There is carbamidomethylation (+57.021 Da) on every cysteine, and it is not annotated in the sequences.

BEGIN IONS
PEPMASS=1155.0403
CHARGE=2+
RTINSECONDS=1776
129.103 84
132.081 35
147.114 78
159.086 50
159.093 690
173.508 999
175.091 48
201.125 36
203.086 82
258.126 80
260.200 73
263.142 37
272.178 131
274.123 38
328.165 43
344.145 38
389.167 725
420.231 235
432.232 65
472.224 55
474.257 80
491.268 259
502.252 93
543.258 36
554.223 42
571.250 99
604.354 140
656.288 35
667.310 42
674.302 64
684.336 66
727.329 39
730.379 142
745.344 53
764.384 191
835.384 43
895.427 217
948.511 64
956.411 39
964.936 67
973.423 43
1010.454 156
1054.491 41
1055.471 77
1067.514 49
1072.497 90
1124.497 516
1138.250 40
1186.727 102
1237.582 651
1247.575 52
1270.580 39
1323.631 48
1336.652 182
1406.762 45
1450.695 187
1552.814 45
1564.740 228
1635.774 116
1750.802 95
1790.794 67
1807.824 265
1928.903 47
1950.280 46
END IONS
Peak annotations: 389.167 b3, 159.093 W immonium, 1237.582 y10, 1124.497 y9, 1807.824 y16, 491.268 y4, 420.231 y3, 1564.740 y13, 895.427 y7, 764.384 y6, 1450.695 y12, 1336.652 y11, 1010.454 y8, 604.354 y5, 1635.774 y14, 1750.802 y15, 502.252 b4, 1072.497 b10, 129.103 y1-H2O, 203.086 b2, 474.257 a4, 258.126 internal-AW, 147.114 y1, 1055.471 b10-NH3, 260.200 y2, 1790.794 y16-NH3, 674.302 b6, 472.224 internal-WIGD, 745.344 b7, 175.091 a2, 328.165 internal-NNV, 973.423 b9, 1054.491 b10-H2O, 727.329 b7-H2O, 274.123 internal-CI, 656.288 b6-H2O
Possible peptides:
1) MAWIGDANNVINDMCIACLK	99%
Mods: only the fixed ones | Chemical formula: C97H157N27O30S4 | Intensity explained: 71% | Cleavages seen: 18 of 19 | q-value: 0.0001 | Protein match: Ornithine carbamoyltransferase (ARG3, P05150) | Taxon: Saccharomyces cerevisiae | Order not shown by the fragments: M1-A2

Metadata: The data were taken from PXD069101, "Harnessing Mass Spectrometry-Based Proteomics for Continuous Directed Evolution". The biological material was derived from Saccharomyces cerevisiae. Experimental condition: method: nano C18 LC, Orbitrap Fusion DDA, label-free. Digested with trypsin. Precursors were fragmented using HCD.